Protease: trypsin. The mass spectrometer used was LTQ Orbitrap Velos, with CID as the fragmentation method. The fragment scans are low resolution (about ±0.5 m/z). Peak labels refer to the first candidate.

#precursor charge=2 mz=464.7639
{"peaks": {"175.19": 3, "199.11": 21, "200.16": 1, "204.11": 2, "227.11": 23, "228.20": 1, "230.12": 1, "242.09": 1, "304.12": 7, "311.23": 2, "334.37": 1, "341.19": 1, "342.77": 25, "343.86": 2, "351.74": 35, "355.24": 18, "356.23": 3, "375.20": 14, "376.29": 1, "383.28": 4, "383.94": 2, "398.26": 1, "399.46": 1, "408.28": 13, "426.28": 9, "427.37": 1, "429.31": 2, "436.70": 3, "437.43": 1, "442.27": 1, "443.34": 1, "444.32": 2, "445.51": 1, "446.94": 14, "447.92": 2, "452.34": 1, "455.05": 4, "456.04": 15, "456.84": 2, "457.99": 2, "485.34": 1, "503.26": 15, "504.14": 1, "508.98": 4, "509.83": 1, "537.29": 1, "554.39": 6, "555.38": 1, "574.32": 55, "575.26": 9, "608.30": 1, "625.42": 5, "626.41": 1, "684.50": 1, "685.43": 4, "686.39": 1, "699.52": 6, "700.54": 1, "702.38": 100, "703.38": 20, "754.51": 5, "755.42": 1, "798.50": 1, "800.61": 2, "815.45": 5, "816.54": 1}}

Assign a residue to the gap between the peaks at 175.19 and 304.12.
The distance between the peaks is 128.93, which fits the residue mass of glutamate (E), 129.04.

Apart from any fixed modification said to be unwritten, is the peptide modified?
No.

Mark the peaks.
175.19 y1 +R, 304.12 y2 +E, 375.20 y3 +A, 503.26 y4 +Q, 574.32 y5 +A, 702.38 y6 +Q, 351.74 y6^2, 815.45 y7 +L, 227.11 b2 +IL, 355.24 b3 +Q, 426.28 b4 +A, 554.39 b5 +Q, 625.42 b6 +A, 754.51 b7 +E, 685.43 y6-17, 342.77 y6-18^2, 199.11 a2, 408.28 b4-18 or y7^2, 456.04 prec-18^2, 356.23 b3 iso1, 376.29 y3 iso1, 427.37 b4 iso1, 504.14 y4 iso1, 555.38 b5 iso1, 575.26 y5 iso1, 626.41 b6 iso1, 686.39 y6-17 iso1, 703.38 y6 iso1, 755.42 b7 iso1, 816.54 y7 iso1

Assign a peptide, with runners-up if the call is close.
1) ILQAQAER 99%